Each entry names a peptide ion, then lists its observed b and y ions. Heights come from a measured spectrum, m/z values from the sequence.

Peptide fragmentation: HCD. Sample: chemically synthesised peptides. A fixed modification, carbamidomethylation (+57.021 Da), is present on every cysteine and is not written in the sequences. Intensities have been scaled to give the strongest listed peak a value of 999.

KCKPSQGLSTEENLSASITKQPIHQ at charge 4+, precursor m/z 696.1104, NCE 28
147.076 908 y1
284.135 818 y2
289.133 272 b2
417.228 182 b3
426.240 91 y7 2+
450.242 363 b8 2+
482.782 91 y8 2+
493.758 182 b9 2+
494.272 726 y4
526.298 182 y9 2+
544.282 182 b10 2+
553.938 91 b15 3+
561.817 182 y10 2+
605.333 545 y11 2+
608.803 545 b11 2+
622.331 182 y5
661.875 182 y12 2+
673.324 545 b12 2+
678.005 91 b19 3+
718.896 272 y13 2+
729.371 91 b6
730.346 726 b13 2+
750.426 272 y6
763.390 91 b21 3+
783.418 454 y14 2+
786.393 182 b7
786.888 272 b14 2+
795.741 91 b22 3+
830.404 363 b15 2+
833.435 182 b23 3+
847.939 363 y15 2+
851.473 726 y7
865.923 182 b16 2+
879.122 454 b24 3+
885.113 636 y24 3+
898.463 636 y16 2+
899.477 363 b8
909.439 182 b17 2+
941.979 999 y17 2+
964.557 182 y8
986.509 91 b9
1027.032 182 y19 2+
1051.589 272 y9
1080.552 91 b20 2+
1122.627 91 y10
1209.659 182 y11

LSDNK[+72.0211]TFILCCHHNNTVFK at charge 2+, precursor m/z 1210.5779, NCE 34
147.113 142 y1
201.123 35 b2
294.181 18 y2
316.150 22 b3
393.250 107 y3
494.297 221 y4
1104.594 64 b9
1137.525 999 b18 2+
1156.532 21 y9

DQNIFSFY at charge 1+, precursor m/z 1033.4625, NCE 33
182.081 20 y1
244.093 789 b2
329.150 100 y2
358.136 999 b3
416.182 10 y3
471.220 320 b4
563.250 10 y4
618.288 40 b5
705.320 30 b6
852.389 20 b7

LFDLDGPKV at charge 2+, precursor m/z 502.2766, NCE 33
118.086 10 y1
246.181 40 y2
261.160 110 b2
343.234 140 y3
376.187 120 b3
400.255 480 y4
515.282 170 y5
628.366 220 y6
743.393 999 y7
890.462 609 y8

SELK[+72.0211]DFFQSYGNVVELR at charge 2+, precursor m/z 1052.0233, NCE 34
175.119 394 y1
217.082 606 b2
288.203 602 y2
330.166 148 b3
417.246 225 y3
516.314 190 y4
530.282 90 b4
615.382 120 y5
645.309 111 b5
729.425 98 y6
786.447 488 y7
792.377 44 b6
949.510 402 y8
1036.542 999 y9
1164.601 632 y10
1311.669 752 y11
1458.738 330 y12
1573.765 538 y13
1773.881 55 y14

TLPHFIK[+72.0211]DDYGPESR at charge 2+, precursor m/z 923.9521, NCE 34
175.119 179 y1
215.139 138 b2
262.151 176 y2
312.192 30 b3
449.251 125 b4
488.246 79 y4
545.268 130 y5
596.319 86 b5
708.331 451 y6
768.360 383 y12 2+
816.886 663 y13 2+
823.358 258 y7
938.385 274 y8
1138.501 544 y9
1251.585 684 y10
1398.654 999 y11
1535.713 166 y12
1632.765 128 y13

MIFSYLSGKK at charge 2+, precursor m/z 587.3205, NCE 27
147.113 40 y1
245.132 410 b2
332.229 20 y3
392.200 50 b3
419.261 60 y4
465.258 240 y8 2+
479.232 20 b4
521.800 90 y9 2+
532.345 70 y5
695.409 90 y6
782.441 260 y7
929.509 999 y8
1042.593 80 y9

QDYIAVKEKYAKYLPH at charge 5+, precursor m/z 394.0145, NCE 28
156.077 939 y1
244.093 120 b2
253.130 999 y2
265.142 40 y4 2+
329.190 60 y5 2+
364.708 60 y6 2+
366.214 130 y3
407.156 30 b3
426.240 180 y10 3+
446.240 90 y7 2+
459.263 310 y11 3+
482.942 380 y12 3+
510.287 60 y8 2+
520.240 40 b4
529.277 180 y4
534.284 30 b13 3+
574.809 130 y9 2+
638.856 290 y10 2+
657.372 70 y5
688.390 60 y11 2+
723.909 30 y12 2+
728.409 70 y6
891.472 40 y7
1019.567 20 y8

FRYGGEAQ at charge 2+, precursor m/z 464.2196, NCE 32
147.076 649 y1
218.114 180 y2
304.177 100 b2
355.666 20 b6 2+
467.240 10 b3
524.262 30 b4
581.283 140 b5
710.326 999 b6
780.363 30 y7
781.363 320 b7

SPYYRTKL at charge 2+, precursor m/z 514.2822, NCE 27
132.102 30 y1
185.092 280 b2
260.197 40 y2
348.155 100 b3
361.245 20 y3
422.240 360 y6 2+
448.735 509 b7 2+
470.766 999 y7 2+
511.219 30 b4
517.346 100 y4
667.320 50 b5
680.409 390 y5
768.367 40 b6
843.472 669 y6
896.462 70 b7
940.525 40 y7

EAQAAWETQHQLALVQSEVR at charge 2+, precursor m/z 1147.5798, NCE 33
175.119 628 y1
274.187 342 y2
329.146 289 b3
400.183 207 b4
471.220 332 b5
490.262 209 y4
618.321 341 y5
717.389 422 y6
901.510 595 y8
912.474 203 y15 2+
1014.594 620 y9
1142.653 773 y10
1279.712 999 y11
1280.565 200 b11
1407.770 294 y12
1508.818 373 y13
1637.861 471 y14

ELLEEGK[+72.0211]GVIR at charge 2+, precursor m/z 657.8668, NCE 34
175.119 505 y1
243.134 814 b2
288.203 165 y2
356.218 36 b3
387.271 36 y3
444.293 433 y4
485.261 30 b4
644.409 105 y5
701.430 799 y6
830.473 979 y7
959.516 999 y8
1072.600 654 y9

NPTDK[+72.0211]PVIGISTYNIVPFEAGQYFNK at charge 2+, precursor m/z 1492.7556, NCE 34
147.113 152 y1
212.103 999 b2
313.151 290 b3
408.224 829 y3
628.294 220 b5
824.415 189 b7
1200.568 404 y10

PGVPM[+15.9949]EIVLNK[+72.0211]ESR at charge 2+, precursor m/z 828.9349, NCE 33
155.081 593 b2
175.119 166 y1
254.150 259 b3
262.151 143 y2
351.203 38 b4
391.194 65 y3
459.256 4 y7 2+
498.238 19 b5
591.310 93 y4
627.281 47 b6
653.837 23 y10 2+
702.364 999 y11 2+
705.353 324 y5
740.365 49 b7
751.898 28 y12 2+
818.437 589 y6
839.433 28 b8
917.505 771 y7
952.517 7 b9
1030.589 401 y8
1066.560 8 b10
1159.632 597 y9
1306.667 121 y10
1403.720 353 y11
1559.810 16 y13